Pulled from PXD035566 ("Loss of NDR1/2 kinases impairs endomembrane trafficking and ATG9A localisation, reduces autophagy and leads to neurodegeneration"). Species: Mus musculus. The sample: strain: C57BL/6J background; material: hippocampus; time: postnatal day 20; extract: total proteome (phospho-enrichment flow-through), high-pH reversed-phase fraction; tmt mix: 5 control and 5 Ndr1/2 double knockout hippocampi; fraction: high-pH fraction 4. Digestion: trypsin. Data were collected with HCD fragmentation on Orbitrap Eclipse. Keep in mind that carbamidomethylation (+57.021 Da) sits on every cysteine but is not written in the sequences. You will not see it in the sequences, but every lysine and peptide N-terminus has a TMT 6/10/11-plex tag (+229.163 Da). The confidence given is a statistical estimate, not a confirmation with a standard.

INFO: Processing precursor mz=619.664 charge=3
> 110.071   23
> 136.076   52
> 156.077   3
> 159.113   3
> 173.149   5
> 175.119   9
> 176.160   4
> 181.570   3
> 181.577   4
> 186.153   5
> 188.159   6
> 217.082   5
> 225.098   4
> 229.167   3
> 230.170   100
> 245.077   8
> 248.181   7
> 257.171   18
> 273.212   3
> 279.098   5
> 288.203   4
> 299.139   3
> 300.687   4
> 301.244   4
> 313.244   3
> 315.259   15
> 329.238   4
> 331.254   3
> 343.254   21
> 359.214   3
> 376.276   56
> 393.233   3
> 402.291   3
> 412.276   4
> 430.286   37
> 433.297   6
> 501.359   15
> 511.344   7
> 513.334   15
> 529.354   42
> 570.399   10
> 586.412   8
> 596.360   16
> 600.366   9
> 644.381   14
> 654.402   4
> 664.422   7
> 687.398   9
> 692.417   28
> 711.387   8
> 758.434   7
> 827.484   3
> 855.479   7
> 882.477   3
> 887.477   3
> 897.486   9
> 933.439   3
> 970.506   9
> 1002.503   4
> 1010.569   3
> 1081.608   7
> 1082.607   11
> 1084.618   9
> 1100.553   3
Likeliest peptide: ISVYYN(deam)EASSHK (99%)
Formula: C78[13C]8H131N17[15N]2O26; Theoretical neutral mass: 1855.9722 Da; Backbone bonds with an ion: 11 of 11; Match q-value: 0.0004; From protein: Tubulin beta-3 chain (Tubb3, Q9ERD7); Precursor neutral mass: 1855.970 Da; Residues whose order the peaks leave open: none
Interpreted peaks:
  110.071 imm(H)
  136.076 imm(Y)
  217.082 internal-N(deam)E-CO
  225.098 internal-SH
  230.170 whole tag
  245.077 internal-N(deam)E
  257.171 y2++
  279.098 internal-YN(deam)
  300.687 y3++
  315.259 a1+
  343.254 b1+
  376.276 y1+
  402.291 a2+
  412.276 b2-H2O+
  430.286 b2+
  501.359 a3+
  511.344 b3-H2O+
  513.334 y2+
  529.354 b3+
  600.366 y3+
  664.422 a4+
  687.398 y4+
  692.417 b4+
  758.434 y5+
  827.484 a5+
  855.479 b5+
  887.477 y6+
  970.506 b6+
  1002.503 y7+